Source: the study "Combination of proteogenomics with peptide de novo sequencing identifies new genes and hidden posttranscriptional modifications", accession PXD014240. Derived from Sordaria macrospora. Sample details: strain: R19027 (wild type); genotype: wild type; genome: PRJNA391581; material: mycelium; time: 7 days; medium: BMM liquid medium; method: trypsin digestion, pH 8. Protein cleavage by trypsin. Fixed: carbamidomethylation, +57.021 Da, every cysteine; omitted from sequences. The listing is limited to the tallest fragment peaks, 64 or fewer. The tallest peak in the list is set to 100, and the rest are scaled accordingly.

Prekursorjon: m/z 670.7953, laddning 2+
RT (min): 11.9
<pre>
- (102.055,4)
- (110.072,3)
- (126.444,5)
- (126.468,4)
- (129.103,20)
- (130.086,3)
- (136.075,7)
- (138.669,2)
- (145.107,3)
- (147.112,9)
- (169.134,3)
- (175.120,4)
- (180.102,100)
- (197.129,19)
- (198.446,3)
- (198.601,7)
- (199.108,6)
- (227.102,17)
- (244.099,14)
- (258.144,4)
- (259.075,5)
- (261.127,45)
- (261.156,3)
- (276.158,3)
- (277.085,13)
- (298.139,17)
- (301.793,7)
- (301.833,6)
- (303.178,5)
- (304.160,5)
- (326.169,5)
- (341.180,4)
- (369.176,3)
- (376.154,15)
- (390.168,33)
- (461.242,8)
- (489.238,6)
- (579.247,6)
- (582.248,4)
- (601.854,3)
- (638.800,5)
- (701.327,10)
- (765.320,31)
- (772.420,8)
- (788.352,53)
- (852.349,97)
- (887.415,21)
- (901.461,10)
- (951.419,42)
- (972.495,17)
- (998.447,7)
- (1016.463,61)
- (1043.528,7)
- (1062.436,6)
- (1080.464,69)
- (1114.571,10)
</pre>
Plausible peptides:
1. LM(ox)EVSGEM(ox)EGAR (99%)
Modifications: oxidation on M2 and oxidation on M8
Chemical formula: C52H89N15O22S2
Theoretical neutral mass: 1339.5748 Da
Precursor error: +0.9 ppm
Explained intensity: 57%
Cleavages seen: 6 of 11
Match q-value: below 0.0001
Source protein: Phosphomevalonate kinase (SMACR_03756, A0A8S8ZFP9)
Taxon: Sordaria macrospora
Order not shown by the fragments: L1-M2, G6-E9, G10-A11
Peak assignments: 102.055: imm(E), 175.120: y1, 197.129: b2-CH4SO, 261.127: b2, 303.178: y3, 326.169: b3-CH4SO, 376.154: internal-M(ox)EV, 390.168: b3, 461.242: a4, 489.238: b4, 638.800: precursor-CH4SO(2+), 765.320: y7, 788.352: y8-CH4SO, 852.349: y8, 951.419: y9, 1016.463: y10-CH4SO, 1080.464: y10